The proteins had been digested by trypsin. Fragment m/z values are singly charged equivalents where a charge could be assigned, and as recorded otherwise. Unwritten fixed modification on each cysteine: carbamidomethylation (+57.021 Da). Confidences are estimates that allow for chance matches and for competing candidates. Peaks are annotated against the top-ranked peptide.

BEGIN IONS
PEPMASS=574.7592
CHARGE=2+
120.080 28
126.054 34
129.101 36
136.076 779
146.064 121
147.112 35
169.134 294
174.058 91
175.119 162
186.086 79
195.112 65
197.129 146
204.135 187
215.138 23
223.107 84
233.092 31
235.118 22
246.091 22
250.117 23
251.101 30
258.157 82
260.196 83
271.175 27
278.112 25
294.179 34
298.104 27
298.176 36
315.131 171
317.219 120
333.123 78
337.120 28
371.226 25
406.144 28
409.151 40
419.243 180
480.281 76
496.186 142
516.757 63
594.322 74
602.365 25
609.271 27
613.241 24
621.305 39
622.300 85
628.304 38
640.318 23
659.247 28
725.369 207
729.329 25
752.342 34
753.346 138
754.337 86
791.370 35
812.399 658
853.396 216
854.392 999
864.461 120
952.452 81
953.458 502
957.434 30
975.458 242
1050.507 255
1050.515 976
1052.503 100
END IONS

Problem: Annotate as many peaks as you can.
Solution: 147.112 = y1 | 204.135 = y2 | 317.219 = y3 | 480.281 = y4 | 594.322 = y5 | 725.369 = y6 | 812.399 = y7 | 975.458 = y8 | 174.058 = b1 | 337.120 = b2 | 129.101 = y1-H2O | 957.434 = y8-H2O | 406.144 = b3-H2O | 146.064 = a1 | 333.123 = int(SMN) | 409.151 = int(MNY) | 496.186 = int(YSMN) | 136.076 = Imm-Y

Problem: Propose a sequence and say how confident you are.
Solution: [+42.0106]-MYSMNYIGK
Reliability: 0.99

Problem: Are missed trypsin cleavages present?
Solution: Zero.